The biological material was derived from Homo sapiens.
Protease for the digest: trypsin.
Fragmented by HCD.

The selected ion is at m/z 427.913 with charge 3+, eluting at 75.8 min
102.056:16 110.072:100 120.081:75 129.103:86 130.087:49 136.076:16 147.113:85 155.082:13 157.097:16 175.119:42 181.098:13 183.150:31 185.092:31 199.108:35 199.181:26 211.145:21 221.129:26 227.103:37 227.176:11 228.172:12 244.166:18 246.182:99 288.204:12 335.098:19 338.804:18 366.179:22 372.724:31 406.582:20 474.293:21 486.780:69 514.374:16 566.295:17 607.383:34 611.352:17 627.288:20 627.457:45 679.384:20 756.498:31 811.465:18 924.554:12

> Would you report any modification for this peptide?
Yes. The peptide carries the following: oxidation on M1.

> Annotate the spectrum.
{"110.072": "immonium H", "129.103": "y1-H2O", "130.087": "y1-NH3", "147.113": "y1", "181.098": "b2-CH4SO", "228.172": "y2-H2O", "246.182": "y2", "366.179": "internal HLD", "406.582": "precursor-CH4SO(3+)", "474.293": "y4", "607.383": "b6-CH4SO", "611.352": "y5", "811.465": "y7", "924.554": "y8"}

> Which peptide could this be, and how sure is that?
M[+15.9949]PLLSLHLDVK
How sure: 0.99